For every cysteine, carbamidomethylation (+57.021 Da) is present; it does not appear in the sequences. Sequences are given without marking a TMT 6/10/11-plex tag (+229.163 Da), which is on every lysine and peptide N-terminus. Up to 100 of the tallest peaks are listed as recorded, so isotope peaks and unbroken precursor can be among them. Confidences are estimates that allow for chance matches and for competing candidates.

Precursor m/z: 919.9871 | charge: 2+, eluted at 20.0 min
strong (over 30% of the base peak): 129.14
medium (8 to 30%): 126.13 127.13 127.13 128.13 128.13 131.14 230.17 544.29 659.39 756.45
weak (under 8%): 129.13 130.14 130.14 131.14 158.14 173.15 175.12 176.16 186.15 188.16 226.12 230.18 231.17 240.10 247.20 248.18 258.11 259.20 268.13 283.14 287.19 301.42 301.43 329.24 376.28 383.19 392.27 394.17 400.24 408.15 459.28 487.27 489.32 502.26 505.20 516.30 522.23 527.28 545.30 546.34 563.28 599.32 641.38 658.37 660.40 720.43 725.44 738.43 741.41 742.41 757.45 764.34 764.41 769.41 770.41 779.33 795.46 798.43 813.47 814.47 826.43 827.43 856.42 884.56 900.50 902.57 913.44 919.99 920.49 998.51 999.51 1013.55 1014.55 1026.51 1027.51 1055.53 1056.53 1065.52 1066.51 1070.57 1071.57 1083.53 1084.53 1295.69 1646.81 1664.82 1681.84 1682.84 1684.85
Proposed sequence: GP[Oxidation]SGPQGP[Oxidation]SGPP[Oxidation]GP[Oxidation]K (probable)
Precursor mass error: +1.1 ppm | Explained intensity: 86% | Backbone bonds with an ion: 13 of 14 | Organism: Mus musculus | Measured neutral mass: 1837.960 Da
Peaks accounted for: 376.28 = y1 | 489.32 = y2 | 546.34 = y3 | 659.39 = y4 | 756.45 = y5 | 813.47 = y6 | 900.50 = y7 | 1013.55 = y8 | 1070.57 = y9 | 1295.69 = y11 | 287.19 = b1 | 400.24 = b2 | 487.27 = b3 | 544.29 = b4 | 769.41 = b6 | 826.43 = b7 | 1026.51 = b9 | 1083.53 = b10 | 641.38 = y4-H2O | 1065.52 = b10-H2O | 259.20 = a1 | 459.28 = a3 | 516.30 = a4 | 741.41 = a6 | 798.43 = a7 | 998.51 = a9 | 1055.53 = a10 | 919.99 = parent^2 | 226.12 = internal-PQ | 240.10 = internal-P[Oxidation]SG-H2O | 258.11 = internal-P[Oxidation]SG | 268.13 = internal-GPP[Oxidation] | 283.14 = internal-GPQ | 230.17 = intact tag | 126.13 = tag reporter | 127.13 = tag reporter | 127.13 = tag reporter | 128.13 = tag reporter | 128.13 = tag reporter | 129.13 = tag reporter | 129.14 = tag reporter | 130.14 = tag reporter | 130.14 = tag reporter | 131.14 = tag reporter | 131.14 = tag reporter | 231.17 = intact tag iso1 | 545.30 = b4 iso1 | 660.40 = y4 iso1 | 742.41 = a6 iso1 | 757.45 = y5 iso1 | 770.41 = b6 iso1 | 814.47 = y6 iso1 | 827.43 = b7 iso1 | 920.49 = parent^2 iso1 | 999.51 = a9 iso1 | 1014.55 = y8 iso1 | 1027.51 = b9 iso1 | 1056.53 = a10 iso1 | 1071.57 = y9 iso1 | 1084.53 = b10 iso1

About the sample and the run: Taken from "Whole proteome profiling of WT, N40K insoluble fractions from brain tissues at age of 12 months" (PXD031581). Species of origin: Mus musculus. Sample details: run type: fraction series; material: hippocampus; time: 12 months of age; extract: RIPA-insoluble fraction (8 M urea, 2% SDS); tmt mix: wild type and N40K transgenic; fraction: 34. The protein sample was treated with trypsin for digestion. Instrument: Q Exactive HF, HCD.